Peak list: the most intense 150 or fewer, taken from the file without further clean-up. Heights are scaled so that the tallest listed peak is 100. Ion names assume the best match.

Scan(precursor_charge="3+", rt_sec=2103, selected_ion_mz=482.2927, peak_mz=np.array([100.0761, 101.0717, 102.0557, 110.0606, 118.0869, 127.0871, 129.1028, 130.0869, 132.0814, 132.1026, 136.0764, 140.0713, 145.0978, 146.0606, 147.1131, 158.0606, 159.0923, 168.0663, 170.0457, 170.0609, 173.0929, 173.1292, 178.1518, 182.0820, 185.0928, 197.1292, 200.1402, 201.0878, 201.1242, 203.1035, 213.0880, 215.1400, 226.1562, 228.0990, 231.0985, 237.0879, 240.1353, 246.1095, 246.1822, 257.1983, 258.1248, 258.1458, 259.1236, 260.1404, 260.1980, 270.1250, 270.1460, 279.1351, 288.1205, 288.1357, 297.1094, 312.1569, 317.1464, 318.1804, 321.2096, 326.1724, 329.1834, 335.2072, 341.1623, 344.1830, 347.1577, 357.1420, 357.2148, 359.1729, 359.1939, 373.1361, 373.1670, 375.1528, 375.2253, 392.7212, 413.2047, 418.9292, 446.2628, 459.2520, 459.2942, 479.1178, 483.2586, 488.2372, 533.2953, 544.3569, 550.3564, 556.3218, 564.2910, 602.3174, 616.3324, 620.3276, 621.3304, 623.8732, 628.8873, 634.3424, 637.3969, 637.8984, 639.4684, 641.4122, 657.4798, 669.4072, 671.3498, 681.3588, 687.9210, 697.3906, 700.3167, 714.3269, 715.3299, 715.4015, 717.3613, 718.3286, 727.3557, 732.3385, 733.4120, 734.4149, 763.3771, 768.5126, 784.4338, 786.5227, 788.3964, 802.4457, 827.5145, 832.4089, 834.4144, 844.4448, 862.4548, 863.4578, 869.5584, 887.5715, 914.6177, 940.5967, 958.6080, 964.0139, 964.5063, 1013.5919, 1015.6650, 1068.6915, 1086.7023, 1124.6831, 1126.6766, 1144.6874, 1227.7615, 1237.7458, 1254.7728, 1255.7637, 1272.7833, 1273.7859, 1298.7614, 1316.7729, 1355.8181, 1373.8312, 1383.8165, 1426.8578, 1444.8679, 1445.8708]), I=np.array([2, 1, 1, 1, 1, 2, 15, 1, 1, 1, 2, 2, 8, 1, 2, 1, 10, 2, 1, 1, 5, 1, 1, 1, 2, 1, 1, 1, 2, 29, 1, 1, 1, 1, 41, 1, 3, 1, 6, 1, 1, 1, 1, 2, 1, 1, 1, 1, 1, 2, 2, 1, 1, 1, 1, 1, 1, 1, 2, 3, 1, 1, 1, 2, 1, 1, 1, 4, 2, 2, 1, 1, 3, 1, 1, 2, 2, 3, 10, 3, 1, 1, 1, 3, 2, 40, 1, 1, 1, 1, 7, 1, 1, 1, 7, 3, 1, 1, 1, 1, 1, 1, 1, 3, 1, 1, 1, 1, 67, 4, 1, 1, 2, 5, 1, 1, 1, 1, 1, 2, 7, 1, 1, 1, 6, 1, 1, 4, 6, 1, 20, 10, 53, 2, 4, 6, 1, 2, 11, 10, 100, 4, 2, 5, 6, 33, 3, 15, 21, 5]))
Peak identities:
102.0557: immonium E
129.1028: y1-H2O
130.0869: y1-NH3
145.0978: a2
147.1131: y1
159.0923: immonium W
173.0929: b2
240.1353: int(KE-H2O)
258.1248: int(WA)
258.1458: int(KE)
260.1404: int(TW-CO)
260.1980: y2
270.1250: int(TW-H2O)
288.1357: int(TW)
341.1623: b3-H2O
359.1729: b3
359.1939: int(TKE)
657.4798: y5
768.5126: y6-H2O
786.5227: y6
788.3964: b7
914.6177: y7
1015.6650: y8
1068.6915: y9-H2O
1086.7023: y9
1254.7728: y10-H2O
1272.7833: y10
1273.7859: y10 13C
1298.7614: b11
1355.8181: y11-H2O
1373.8312: y11
1444.8679: precursor
1445.8708: precursor 13C
Leading candidate: ATWATKELRKLK
Reliability: very strong, 99%
Elemental formula: C66H113N19O17
Mass error: +0.1 ppm
Bonds covered: 9 of 11
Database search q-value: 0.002
Organism: Homo sapiens
Order not fixed by the main ion series: L8-K10
Further peaks fit a co-eluting peptide: TEISSAEKV [z=2] - y1 118.0869, b2 231.0985, y2 246.1822, b3 344.1830, y3 375.2253, y4 446.2628, y5 533.2953, y6 620.3276, b7 718.3286, y7 733.4120, y8 862.4548

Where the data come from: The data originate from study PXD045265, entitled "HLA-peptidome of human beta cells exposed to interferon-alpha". The sample material stems from Homo sapiens. A protease was not used on the sample before the peptides were measured. MS/MS acquired on Q Exactive HF.